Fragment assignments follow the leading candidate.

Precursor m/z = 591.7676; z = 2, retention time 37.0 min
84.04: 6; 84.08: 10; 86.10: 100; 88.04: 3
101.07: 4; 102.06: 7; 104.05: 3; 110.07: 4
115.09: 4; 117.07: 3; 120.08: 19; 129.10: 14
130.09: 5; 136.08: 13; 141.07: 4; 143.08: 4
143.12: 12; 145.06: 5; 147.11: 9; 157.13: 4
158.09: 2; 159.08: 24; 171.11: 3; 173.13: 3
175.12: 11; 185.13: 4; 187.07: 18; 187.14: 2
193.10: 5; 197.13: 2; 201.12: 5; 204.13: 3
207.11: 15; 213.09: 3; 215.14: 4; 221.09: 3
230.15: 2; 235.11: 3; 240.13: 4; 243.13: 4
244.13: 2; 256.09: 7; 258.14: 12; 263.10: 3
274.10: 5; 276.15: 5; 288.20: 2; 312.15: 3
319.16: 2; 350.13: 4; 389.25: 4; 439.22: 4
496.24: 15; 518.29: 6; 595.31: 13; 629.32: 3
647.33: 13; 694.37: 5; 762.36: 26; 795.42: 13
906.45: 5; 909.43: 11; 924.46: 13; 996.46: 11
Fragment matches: y1 +R at 175.12, y2 +L at 288.20, y3 +T at 389.25, y4 +E at 518.29, y5 +E at 647.33, y6 +D at 762.36, y7 +F at 909.43, y8 +S at 996.46, b2 +DA at 187.07, b3 +S at 274.10, y1-NH3 at 158.09, y5-H2O at 629.32, b3-H2O at 256.09, a1 at 88.04, a2 at 159.08, internal-TL-CO at 187.14, internal-TL-H2O at 197.13, internal-SF-CO at 207.11, internal-TL at 215.14, internal-SF at 235.11, internal-FD at 263.10, internal-SFD at 350.13, immonium E-H2O at 84.04, immonium L/I at 86.10, immonium E at 102.06, immonium F at 120.08
Top candidate: DASFDEETLR
Estimated confidence: 0.99
Other candidates: none
Theoretical neutral mass: 1181.5200 Da | Mass error: +0.5 ppm | Intensity explained: 58% | Cleavages seen: 8 of 9 | Source protein: Uncharacterized protein (PTTT1_LOCUS45619, A0A8J9SH78) | Location: 334-343 | Taxon: Phaeodactylum tricornutum | Measured neutral mass: 1181.521 Da | Residues whose order the peaks leave open: D1-A2

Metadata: The biological material was derived from Phaeodactylum tricornutum. Experimental condition: material: cells. Digestion: trypsin. Measurements were performed with Q Exactive Plus as the instrument.